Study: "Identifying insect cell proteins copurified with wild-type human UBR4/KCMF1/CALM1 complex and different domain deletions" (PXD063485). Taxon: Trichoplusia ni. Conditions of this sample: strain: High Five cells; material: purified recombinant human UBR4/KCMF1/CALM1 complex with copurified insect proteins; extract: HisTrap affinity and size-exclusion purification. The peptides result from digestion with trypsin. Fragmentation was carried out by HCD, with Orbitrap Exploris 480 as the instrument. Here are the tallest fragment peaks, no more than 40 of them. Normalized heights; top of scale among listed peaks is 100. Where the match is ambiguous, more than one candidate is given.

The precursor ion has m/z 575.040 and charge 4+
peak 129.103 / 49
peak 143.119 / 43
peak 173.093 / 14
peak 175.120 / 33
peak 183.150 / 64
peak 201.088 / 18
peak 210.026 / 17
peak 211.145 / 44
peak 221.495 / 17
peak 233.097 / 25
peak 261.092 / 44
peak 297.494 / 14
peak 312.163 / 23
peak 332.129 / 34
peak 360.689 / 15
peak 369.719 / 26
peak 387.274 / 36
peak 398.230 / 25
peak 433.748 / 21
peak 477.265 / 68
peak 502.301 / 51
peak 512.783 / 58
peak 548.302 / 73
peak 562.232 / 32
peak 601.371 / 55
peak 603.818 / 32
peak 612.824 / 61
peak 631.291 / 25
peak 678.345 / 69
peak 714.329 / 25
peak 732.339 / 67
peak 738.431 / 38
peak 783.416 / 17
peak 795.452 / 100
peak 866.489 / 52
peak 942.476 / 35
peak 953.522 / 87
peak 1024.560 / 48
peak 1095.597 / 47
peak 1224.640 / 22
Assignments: a(2) (143.119), internal EA-CO (173.093), y(1) (175.120), internal PL-CO (183.150), internal EA (201.088), internal PL (211.145), internal ME-CO (233.097), internal ME (261.092), internal MEA (332.129), y(6)^2 (369.719), y(3) (387.274), y(7)^2 (398.230), y(8)^2 (433.748), y(9)^2 (477.265), y(4) (502.301), y(10)^2 (512.783), y(11)^2 (548.302), y(5) (601.371), y(12)-H2O^2 (603.818), y(12)^2 (612.824), b(6) (631.291), y(13)^2 (678.345), b(7)-H2O (714.329), b(7) (732.339), y(6) (738.431), y(15)^2 (783.416), y(7) (795.452), y(8) (866.489), b(9) (942.476), y(9) (953.522), y(10) (1024.560), y(11) (1095.597), y(12) (1224.640)
Candidate peptides: {"GIKGDC(cam)TPLMEAASAGHVDIVR": "firm"}
PTMs: carbamidomethylation on C6 | Elemental formula: C96H161N29O32S2 | Observed mass: 2296.131 Da